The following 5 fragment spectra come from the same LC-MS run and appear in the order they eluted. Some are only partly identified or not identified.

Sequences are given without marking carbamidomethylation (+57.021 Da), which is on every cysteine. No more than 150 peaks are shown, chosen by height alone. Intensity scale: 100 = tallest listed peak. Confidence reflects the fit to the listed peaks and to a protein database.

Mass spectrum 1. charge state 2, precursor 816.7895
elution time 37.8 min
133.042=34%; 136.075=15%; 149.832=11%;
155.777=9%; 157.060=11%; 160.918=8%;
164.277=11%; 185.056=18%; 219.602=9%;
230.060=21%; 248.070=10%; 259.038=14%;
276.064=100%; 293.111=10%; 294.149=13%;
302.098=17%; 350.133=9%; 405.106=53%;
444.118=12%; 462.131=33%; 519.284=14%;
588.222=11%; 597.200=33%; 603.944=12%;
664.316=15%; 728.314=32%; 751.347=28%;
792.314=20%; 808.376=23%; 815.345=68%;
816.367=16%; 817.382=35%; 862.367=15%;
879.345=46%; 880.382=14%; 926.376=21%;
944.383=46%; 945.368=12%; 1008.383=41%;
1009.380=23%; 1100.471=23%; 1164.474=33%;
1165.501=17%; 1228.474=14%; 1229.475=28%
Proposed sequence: CDEGYESGFMM(diox)M(ox)K (prob. 50%); alternatively CDEGYESGFM(diox)MM(ox)K (prob. 35%); alternatively something else (prob. 15%)
Assigned peaks (best match): 276.06 [b2], 815.35 [y7-CH4SO], 405.11 [b3], 879.35 [y7], 944.38 [y8-CH4SO], 1008.38 [y8], 133.04 [a1], 1164.47 [y10-CH4SO], 462.13 [b4], 728.31 [y6-CH4SO], 1009.38 [y8 13C], 792.31 [y6], 302.10 [internal DEG], 136.08 [imm Y], 1228.47 [y10], 294.15 [y2], 444.12 [b4-H2O], 588.22 [y4], 248.07 [a2]

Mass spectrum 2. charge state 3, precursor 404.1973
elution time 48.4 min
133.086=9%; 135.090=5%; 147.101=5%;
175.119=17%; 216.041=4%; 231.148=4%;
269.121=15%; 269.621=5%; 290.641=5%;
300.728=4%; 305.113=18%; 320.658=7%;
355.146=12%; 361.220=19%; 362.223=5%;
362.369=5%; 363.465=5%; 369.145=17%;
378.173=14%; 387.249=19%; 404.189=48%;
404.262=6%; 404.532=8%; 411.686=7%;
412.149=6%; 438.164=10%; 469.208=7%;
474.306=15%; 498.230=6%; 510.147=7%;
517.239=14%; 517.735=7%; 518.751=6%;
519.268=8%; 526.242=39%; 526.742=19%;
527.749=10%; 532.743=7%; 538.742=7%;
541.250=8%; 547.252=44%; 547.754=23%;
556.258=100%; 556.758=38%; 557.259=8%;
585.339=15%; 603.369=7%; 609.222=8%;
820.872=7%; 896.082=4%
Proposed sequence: VGGLEDQLSVR with a calcium ion in place of two protons (+37.947 Da) (unlocalised) (prob. 90%)
Assigned peaks: 556.26 [y10^2], 547.25 [y10-H2O^2], 556.76 [y10^2 13C], 547.75 [y10-H2O^2 13C], 361.22 [y3], 175.12 [y1], 474.31 [y4], 585.34 [y5-NH3], 378.17 [y6^2], 557.26 [y10^2 13C2], 609.22 [b6], 362.22 [y3 13C]

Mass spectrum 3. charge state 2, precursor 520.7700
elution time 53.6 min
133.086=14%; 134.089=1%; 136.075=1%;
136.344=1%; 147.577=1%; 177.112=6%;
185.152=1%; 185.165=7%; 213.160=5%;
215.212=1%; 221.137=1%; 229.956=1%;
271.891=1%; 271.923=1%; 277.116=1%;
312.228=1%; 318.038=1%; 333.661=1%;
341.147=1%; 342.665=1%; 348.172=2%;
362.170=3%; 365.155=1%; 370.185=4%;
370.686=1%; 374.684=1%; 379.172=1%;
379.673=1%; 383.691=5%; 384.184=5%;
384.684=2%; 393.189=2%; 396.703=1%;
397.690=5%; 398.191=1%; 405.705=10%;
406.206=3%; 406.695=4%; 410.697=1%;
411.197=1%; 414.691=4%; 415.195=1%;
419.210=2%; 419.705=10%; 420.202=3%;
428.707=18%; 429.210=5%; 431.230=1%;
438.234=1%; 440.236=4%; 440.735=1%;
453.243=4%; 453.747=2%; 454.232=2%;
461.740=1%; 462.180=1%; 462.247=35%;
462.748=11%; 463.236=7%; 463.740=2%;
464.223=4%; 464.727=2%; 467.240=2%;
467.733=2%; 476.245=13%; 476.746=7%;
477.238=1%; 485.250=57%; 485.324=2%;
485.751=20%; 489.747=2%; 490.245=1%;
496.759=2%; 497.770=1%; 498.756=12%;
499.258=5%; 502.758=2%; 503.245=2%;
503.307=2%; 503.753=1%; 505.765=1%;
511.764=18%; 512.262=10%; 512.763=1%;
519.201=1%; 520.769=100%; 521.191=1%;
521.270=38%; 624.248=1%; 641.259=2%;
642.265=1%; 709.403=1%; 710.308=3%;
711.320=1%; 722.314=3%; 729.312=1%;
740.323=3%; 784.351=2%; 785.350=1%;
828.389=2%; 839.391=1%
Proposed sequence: no reliable match

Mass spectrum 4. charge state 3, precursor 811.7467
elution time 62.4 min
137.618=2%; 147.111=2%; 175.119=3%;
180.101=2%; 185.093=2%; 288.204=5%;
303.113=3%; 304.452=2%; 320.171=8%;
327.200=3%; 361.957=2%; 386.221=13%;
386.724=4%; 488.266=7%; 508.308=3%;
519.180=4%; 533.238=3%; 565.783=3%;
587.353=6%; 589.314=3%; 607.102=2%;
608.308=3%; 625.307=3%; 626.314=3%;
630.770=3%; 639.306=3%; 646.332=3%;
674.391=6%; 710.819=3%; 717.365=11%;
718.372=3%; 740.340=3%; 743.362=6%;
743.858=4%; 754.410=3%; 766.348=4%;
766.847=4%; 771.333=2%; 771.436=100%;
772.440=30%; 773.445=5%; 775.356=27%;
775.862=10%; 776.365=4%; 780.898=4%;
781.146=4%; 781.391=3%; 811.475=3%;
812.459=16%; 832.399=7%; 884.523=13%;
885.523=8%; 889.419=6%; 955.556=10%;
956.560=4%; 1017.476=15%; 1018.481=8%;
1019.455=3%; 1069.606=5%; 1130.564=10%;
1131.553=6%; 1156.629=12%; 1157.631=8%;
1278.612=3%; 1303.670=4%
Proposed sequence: RYPATGAN(deam)GQLM(ox)SNALPSGLELR (prob. 99%)
Mods: deamidation on N8 and oxidation on M12 | Formula: C103H169N31O35S
Assigned peaks: 771.44 [y7], 772.44 [y7 13C], 775.36 [b15^2], 1017.48 [b10], 386.22 [y7^2], 884.52 [y8], 1156.63 [y11], 717.37 [b7], 775.86 [b15^2 13C], 955.56 [y9], 1130.56 [b11], 320.17 [b2], 1157.63 [y11 13C], 885.52 [y8 13C], 1018.48 [b10 13C], 832.40 [b8], 488.27 [b4], 889.42 [b9], 674.39 [y6], 587.35 [y5], 1069.61 [y10], 288.20 [y2], 773.45 [y7 13C2], 956.56 [y9 13C], 776.37 [b15^2 13C2], 766.85 [b15-NH3^2], 1303.67 [y12], 386.72 [y7^2 13C], 766.35 [b15-H2O^2], 718.37 [b7 13C], 589.31 [b5], 565.78 [b11^2], 646.33 [b6], 754.41 [y7-NH3], 639.31 [b12^2], 175.12 [y1], 185.09 [internal PS]

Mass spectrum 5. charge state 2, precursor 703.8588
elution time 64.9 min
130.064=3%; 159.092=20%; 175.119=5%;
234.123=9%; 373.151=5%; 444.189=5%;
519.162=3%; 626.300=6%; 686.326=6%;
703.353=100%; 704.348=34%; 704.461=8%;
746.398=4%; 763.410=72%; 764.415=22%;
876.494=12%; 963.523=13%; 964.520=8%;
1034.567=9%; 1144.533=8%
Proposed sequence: GQDAGTIKDMITR selected as M+1 (prob. 80%); alternatively something else (prob. 20%)
Assigned peaks: 763.41 [y6], 764.42 [y6 13C], 876.49 [y7], 1034.57 [y9], 175.12 [y1], 746.40 [y6-NH3]

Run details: Organism: Mus musculus. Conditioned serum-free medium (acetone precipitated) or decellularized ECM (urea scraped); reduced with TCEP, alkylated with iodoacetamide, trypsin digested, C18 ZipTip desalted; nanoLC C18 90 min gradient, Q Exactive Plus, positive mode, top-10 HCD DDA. Enzyme: trypsin. Spectra were acquired by HCD fragmentation.